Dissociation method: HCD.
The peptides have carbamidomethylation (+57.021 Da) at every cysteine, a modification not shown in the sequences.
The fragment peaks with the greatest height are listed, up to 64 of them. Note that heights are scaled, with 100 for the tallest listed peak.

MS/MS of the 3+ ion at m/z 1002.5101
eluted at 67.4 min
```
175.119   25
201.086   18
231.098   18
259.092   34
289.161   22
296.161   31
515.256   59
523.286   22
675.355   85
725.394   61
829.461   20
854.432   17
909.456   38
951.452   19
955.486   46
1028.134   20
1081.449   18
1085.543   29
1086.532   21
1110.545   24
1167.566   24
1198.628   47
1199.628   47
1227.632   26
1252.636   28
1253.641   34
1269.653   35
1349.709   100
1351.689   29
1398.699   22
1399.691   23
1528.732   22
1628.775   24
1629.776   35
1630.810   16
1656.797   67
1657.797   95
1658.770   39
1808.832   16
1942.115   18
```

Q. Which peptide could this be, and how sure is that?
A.
* TEEVLEREVIAEEEPPTVTEPLPENR [99%]

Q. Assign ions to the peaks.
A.
- y1, 175.12
- int. AE, 201.09
- b2, 231.10
- int. EE, 259.09
- y2, 289.16
- int. PPT, 296.16
- y4, 515.26
- y12^2, 675.36
- y6, 725.39
- y7, 854.43
- y8, 955.49
- b9, 1085.54
- b10, 1198.63
- b10 13C, 1199.63
- y11, 1252.64
- y11 13C, 1253.64
- b11, 1269.65
- y12, 1349.71
- b12, 1398.70
- b12 13C, 1399.69
- b14, 1656.80
- b14 13C, 1657.80

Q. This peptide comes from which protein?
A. A-kinase anchor protein 12 (AKAP12, Q02952), residues 933 to 958.